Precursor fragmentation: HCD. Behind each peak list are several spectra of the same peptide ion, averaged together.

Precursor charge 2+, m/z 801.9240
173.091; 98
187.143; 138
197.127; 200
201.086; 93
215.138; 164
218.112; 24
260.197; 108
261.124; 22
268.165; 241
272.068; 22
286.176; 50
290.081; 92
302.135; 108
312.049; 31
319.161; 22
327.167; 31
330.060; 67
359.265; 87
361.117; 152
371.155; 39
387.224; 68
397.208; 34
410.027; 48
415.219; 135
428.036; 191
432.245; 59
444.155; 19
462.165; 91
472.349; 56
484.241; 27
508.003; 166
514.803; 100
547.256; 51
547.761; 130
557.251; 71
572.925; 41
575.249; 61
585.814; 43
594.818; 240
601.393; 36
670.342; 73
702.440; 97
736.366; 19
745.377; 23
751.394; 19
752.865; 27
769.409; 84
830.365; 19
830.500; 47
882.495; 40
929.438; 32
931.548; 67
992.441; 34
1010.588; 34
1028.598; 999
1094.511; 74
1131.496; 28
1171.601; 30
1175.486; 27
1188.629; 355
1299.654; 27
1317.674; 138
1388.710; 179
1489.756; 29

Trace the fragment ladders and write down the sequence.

The precursor ion (m/z 801.9240, charge 2+) has a neutral mass of 1601.833 Da.

Start at 19.018 (water plus a proton) and follow the y series from the C-terminus:
y2 260.197: +241.179 = perhaps K + L/I (order unknown)
y3 359.265: +99.068 = V
y4 472.349: +113.084 = L/I
y5 601.393: +129.044 = E
y6 702.440: +101.047 = T
y7 830.500: +128.060 = Q
y8 931.548: +101.048 = T
y9 1028.598: +97.050 = P
y ion 1188.629: +160.031 = perhaps C + G (order unknown)
y ion 1317.674: +129.045 = E
y ion 1388.710: +71.036 = A
y ion 1489.756: +101.046 = T
Difference between MH+ and the last y ion: 113.08 = L/I

b series, read from the N-terminus, beginning at a proton (1.007):
b2 215.138: +214.131 = perhaps L/I + T (order unknown)
b3 286.176: +71.038 = A
b4 415.219: +129.043 = E
b ion 575.249: +160.030 = perhaps C + G (order unknown)
b ion 1131.496: +556.247 = a stretch of undetermined residues

Result: LTAE<160.030>PTQTELV<241.179>, incomplete where a mass is shown. L stands for leucine or isoleucine, which have the same mass.

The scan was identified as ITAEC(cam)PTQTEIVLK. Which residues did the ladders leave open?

160.030 = C(cam) (calculated 160.031)
241.179 = LK (calculated 241.179)
The peptide's calculated mass is 1601.833 Da.

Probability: 0.99
Assignments:
  260.197 y(2) +LK
  359.265 y(3) +V
  472.349 y(4) +I
  601.393 y(5) +E
  702.440 y(6) +T
  830.500 y(7) +Q
  931.548 y(8) +T
  1028.598 y(9) +P
  514.803 y(9)(2+)
  1188.629 y(10) +C(cam)
  594.818 y(10)(2+)
  1317.674 y(11) +E
  1388.710 y(12) +A
  1489.756 y(13) +T
  745.377 y(13)(2+)
  215.138 b(2) +IT
  286.176 b(3) +A
  415.219 b(4) +E
  575.249 b(5) +C(cam)
  1131.496 b(10)
  1010.588 y(9)-18
  1171.601 y(10)-17
  585.814 y(10)-18(2+)
  1299.654 y(11)-18
  197.127 b(2)-18
  268.165 b(3)-18
  397.208 b(4)-18
  187.143 a(2)
  387.224 a(4)
  547.256 a(5)
  173.091 TA internal
  201.086 AE internal
  272.068 EC(cam)-18 internal
  290.081 EC(cam) internal
  302.135 TAE internal
  327.167 PTQ internal
  361.117 AEC(cam) internal
  462.165 TAEC(cam) internal
  557.251 PTQTE internal
  670.342 PTQTEI internal